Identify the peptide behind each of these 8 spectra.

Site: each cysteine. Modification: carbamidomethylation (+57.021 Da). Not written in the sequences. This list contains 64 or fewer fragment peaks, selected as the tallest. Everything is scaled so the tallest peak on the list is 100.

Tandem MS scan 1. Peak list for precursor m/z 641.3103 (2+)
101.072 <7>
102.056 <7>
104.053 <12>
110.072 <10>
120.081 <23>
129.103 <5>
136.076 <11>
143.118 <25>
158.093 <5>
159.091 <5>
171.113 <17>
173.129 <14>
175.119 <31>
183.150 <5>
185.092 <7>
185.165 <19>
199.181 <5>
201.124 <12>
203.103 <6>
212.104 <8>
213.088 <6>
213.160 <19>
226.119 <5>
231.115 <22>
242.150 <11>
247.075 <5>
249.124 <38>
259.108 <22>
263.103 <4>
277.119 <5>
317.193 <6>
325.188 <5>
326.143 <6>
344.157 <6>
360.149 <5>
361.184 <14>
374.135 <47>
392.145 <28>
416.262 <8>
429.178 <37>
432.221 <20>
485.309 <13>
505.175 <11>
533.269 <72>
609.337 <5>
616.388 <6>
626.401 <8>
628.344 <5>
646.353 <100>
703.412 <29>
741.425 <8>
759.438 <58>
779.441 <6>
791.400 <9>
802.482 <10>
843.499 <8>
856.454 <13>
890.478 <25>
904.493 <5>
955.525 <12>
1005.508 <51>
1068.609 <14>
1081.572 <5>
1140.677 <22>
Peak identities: y1 +R = 175.119, y3 +GE = 361.184, y4 +A = 432.221, y5 +T = 533.269, y6 +L = 646.353, y7 +L = 759.438, y8 +M = 890.478, y9 +D = 1005.508, b2 +EF = 277.119, b3 +D = 392.145, y1-NH3 = 158.093, y3-NH3 = 344.157, y6-H2O = 628.344, y7-H2O = 741.425, b2-H2O = 259.108, b3-H2O = 374.135, b4-H2O = 505.175, a1 = 102.056, a2 = 249.124, int(DM) = 247.075, int(FD) = 263.103, immonium M = 104.053, immonium F = 120.081
Rank 1: EFDMLLTAGER (confidence 0.99)
Precursor mass error: -0.8 ppm; Explained intensity: 57%; Residues the ladder does not order: E1-F2, G9-E10

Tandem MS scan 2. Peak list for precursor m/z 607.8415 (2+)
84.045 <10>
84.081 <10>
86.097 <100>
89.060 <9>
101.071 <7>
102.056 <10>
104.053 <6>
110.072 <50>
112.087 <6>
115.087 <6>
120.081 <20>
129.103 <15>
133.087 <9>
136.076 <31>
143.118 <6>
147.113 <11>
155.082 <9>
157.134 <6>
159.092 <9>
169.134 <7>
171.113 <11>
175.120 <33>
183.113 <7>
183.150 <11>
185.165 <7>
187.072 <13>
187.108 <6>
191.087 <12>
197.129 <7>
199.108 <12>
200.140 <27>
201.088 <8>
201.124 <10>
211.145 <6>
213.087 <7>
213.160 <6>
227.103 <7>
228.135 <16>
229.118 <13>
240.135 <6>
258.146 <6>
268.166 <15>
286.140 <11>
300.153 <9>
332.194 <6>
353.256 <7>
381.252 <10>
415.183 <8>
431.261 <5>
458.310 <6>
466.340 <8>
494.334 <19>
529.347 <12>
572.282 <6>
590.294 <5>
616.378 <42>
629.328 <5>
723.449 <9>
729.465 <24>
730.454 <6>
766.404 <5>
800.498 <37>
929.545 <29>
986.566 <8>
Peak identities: y1 +R = 175.120, y4 +VLA = 458.310, y5 +A = 529.347, y6 +S = 616.378, y7 +L = 729.465, y8 +A = 800.498, y9 +E = 929.545, b2 +AD = 187.072, b3 +V = 286.140, b4 +E = 415.183, a3 = 258.146, immonium E-H2O = 84.045, immonium L/I = 86.097, immonium E = 102.056, immonium R-NH3 = 112.087
Rank 1: ADVEALSAVLAR (confidence 0.99)
Precursor mass error: +1.5 ppm; Explained intensity: 40%; Residues the ladder does not order: A1-D2, V9-A11

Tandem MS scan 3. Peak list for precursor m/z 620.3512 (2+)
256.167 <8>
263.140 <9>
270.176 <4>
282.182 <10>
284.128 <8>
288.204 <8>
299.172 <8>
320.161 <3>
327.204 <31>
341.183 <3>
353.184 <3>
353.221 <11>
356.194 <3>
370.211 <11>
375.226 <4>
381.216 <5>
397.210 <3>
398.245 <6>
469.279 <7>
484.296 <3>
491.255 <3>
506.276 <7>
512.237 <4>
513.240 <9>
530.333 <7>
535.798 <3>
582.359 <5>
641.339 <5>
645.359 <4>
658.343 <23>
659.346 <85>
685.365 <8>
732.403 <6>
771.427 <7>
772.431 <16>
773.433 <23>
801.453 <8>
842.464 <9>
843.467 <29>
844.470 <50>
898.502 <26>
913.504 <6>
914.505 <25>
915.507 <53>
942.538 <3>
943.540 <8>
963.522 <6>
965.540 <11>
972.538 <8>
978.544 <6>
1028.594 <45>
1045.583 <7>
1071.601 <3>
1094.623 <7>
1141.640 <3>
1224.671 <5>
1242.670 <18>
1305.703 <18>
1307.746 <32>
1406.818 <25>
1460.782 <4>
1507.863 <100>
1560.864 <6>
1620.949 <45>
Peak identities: y3 +IDK = 375.226, y6 +PAD = 658.343, y7 +L = 771.427, y8 +A = 842.464, y9 +A = 913.504, b3 +VNL = 327.204, b4 +A = 398.245, b5 +A = 469.279, b6 +L = 582.359, b4-NH3 = 381.216
Rank 1: VNLAALPADIDK (confidence 0.90)
Precursor mass error: +0.6 ppm; Explained intensity: 11%; Residues the ladder does not order: V1-L3, P7-D9, I10-K12

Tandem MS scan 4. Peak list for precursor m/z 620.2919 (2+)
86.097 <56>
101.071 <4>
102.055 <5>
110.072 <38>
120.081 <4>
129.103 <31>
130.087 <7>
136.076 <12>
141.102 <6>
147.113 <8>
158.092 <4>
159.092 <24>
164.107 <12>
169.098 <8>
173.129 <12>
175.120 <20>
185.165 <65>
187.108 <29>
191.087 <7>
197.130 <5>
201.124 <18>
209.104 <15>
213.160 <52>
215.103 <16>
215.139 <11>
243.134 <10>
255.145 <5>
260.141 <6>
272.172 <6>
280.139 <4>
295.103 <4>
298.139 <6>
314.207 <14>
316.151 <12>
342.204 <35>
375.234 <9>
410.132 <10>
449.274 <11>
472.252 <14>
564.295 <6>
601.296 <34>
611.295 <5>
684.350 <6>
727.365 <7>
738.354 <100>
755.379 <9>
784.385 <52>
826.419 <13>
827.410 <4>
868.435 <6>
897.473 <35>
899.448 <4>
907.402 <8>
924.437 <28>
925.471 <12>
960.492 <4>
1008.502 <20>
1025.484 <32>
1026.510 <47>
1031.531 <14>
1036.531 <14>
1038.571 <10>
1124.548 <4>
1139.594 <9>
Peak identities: y1 +R = 175.120, y2 +P = 272.172, y4 +EA = 472.252, y5 +E = 601.296, y6 +H = 738.354, y7 +W = 924.437, y8 +T = 1025.484, y9 +V = 1124.548, b2 +DV = 215.103, b3 +T = 316.151, y1-NH3 = 158.092, y2-NH3 = 255.145, y7-NH3 = 907.402, b3-H2O = 298.139, a2 = 187.108, immonium E = 102.055, immonium H = 110.072, immonium W = 159.092
Rank 1: DVTWHEEAPR (confidence 0.99)
Precursor mass error: +1.0 ppm; Explained intensity: 35%; Residues the ladder does not order: E7-A8

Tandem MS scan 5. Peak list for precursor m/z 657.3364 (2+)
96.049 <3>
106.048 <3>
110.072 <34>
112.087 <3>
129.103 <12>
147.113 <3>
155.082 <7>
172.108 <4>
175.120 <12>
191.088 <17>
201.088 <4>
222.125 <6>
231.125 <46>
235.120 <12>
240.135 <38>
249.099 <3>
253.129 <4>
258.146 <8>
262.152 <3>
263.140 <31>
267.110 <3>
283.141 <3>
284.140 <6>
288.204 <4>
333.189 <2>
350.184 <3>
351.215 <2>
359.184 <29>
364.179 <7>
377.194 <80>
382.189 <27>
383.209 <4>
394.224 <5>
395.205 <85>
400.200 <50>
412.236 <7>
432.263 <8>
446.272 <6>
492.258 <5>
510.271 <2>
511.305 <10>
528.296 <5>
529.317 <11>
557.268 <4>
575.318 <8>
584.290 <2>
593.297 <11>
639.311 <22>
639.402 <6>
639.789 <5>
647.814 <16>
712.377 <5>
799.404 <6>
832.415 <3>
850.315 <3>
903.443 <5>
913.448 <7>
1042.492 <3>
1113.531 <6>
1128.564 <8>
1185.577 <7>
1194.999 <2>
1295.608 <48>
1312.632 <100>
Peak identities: y1 +R = 175.120, y8 = 832.415, y9 +A = 903.443, y12 +PGA = 1128.564, y13 +G = 1185.577, y13++ = 593.297, y13-H2O++ = 584.290, immonium H = 110.072, immonium R-NH3 = 112.087
Rank 1: KGPGAAATAGYGHR (confidence 0.90)
Precursor mass error: -4.1 ppm; Explained intensity: 10%; Residues the ladder does not order: P3-A5, A7-H13

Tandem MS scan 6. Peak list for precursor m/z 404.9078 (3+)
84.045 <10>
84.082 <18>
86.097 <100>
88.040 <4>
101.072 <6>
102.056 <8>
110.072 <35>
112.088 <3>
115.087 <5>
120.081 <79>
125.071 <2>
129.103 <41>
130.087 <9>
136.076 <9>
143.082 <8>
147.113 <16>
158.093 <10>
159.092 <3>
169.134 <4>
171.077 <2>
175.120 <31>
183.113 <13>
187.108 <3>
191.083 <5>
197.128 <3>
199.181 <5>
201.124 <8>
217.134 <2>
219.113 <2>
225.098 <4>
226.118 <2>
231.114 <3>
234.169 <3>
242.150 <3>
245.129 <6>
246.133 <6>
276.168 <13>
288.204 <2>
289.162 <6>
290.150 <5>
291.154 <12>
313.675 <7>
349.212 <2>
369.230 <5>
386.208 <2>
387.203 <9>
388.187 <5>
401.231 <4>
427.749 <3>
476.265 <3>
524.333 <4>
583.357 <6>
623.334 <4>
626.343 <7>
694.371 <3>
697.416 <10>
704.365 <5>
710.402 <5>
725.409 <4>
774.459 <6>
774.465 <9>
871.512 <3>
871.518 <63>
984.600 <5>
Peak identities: y1 +K = 147.113, y6 = 774.465, y7 +P = 871.512, y8 +L = 984.600, y1-H2O = 129.103, y1-NH3 = 130.087, y7-NH3++ = 427.749, b6-NH3 = 725.409, a1 = 102.056, a2 = 201.124, int(PFR) = 401.231, int(PFRPQ) = 626.343, immonium E-H2O = 84.045, immonium K-NH3 = 84.082, immonium L/I = 86.097, immonium Q = 101.072, immonium R-NH3 = 112.088, immonium F = 120.081
Rank 1: EVLPFRPQVK (confidence 0.90)
Precursor mass error: -0.9 ppm; Explained intensity: 49%; Residues the ladder does not order: E1-V2, F5-V9

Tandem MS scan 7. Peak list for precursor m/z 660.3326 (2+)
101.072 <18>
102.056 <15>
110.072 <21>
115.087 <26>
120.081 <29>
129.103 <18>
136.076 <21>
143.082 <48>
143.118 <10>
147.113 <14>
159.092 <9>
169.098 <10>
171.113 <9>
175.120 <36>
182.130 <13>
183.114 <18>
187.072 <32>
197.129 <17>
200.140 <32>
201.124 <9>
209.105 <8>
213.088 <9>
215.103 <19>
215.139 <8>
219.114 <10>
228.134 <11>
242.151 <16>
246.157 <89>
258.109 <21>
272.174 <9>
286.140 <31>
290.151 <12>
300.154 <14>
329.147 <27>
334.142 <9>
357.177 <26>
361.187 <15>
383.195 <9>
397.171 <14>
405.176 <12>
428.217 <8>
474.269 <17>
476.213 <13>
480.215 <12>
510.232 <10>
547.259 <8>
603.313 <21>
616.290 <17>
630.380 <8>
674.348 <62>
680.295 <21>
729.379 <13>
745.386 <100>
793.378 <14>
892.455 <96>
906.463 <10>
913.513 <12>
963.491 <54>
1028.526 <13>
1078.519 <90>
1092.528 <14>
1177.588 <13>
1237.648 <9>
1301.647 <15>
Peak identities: y1 +R = 175.120, y2 +A = 246.157, y3 +D = 361.187, y4 +L = 474.269, y5 +E = 603.313, y6 +A = 674.348, y7 +A = 745.386, y8 +F = 892.455, y9 +A = 963.491, y10 +D = 1078.519, y11 +V = 1177.588, b2 +AA = 143.082, b3 +V = 242.151, b4 +D = 357.177, b5 +A = 428.217, a2 = 115.087, int(AV-CO) = 143.118, int(AV) = 171.113, int(DA) = 187.072, int(VD) = 215.103, int(AF) = 219.114, int(AVD) = 286.140, int(AFA) = 290.151, int(LDA) = 300.154, int(DAF) = 334.142, int(DAFA) = 405.176, immonium E = 102.056, immonium F = 120.081
Rank 1: AAVDAFAAELDAR (confidence 0.99)
Precursor mass error: -0.8 ppm; Explained intensity: 64%; Residues the ladder does not order: none

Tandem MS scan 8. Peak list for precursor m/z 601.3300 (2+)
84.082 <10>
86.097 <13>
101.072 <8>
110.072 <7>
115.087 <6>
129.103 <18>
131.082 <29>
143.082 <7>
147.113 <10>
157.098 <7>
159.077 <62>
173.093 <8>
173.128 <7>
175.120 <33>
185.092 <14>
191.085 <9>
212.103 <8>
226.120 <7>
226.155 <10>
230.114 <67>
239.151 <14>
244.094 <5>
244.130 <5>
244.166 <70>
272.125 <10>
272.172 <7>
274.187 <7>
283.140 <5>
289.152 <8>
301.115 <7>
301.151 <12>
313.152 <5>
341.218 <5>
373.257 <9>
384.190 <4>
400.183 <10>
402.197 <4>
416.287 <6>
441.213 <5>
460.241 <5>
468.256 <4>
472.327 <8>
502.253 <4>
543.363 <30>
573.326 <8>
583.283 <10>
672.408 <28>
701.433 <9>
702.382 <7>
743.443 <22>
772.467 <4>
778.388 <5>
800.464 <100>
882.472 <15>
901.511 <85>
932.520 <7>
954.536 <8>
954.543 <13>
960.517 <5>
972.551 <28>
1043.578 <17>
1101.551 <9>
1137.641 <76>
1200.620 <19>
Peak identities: y1 +R = 175.120, y2 +V = 274.187, y3 +V = 373.257, y4 +V = 472.327, y5 +A = 543.363, y6 +E = 672.408, y7 +A = 743.443, y8 +G = 800.464, y9 +T = 901.511, y10 +A = 972.551, y11 +A = 1043.578, b2 +SA = 159.077, b3 +A = 230.114, b4 +A = 301.151, b5 +T = 402.197, y10-H2O = 954.536, b3-H2O = 212.103, b4-H2O = 283.140, b5-H2O = 384.190, b6-H2O = 441.213, a2 = 131.082, int(AA-CO) = 115.087, int(AA) = 143.082, int(AT) = 173.093, int(AAT-H2O) = 226.120, int(AAT) = 244.130, int(AEA) = 272.125
Rank 1: SAAATGAEAVVVR (confidence 0.99)
Precursor mass error: -0.7 ppm; Explained intensity: 58%; Residues the ladder does not order: S1-A2

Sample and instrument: Sample source (organism): Streptomyces rimosus subsp. rimosus. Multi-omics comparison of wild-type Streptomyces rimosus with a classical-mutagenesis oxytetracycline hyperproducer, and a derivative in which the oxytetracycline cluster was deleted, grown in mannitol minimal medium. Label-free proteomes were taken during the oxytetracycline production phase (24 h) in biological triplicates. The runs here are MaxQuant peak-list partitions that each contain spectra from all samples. The proteins were cleaved with trypsin. Run on Q Exactive HF. Peaks come from MaxQuant's processed lists, in which most multiply charged fragments are given as 1+.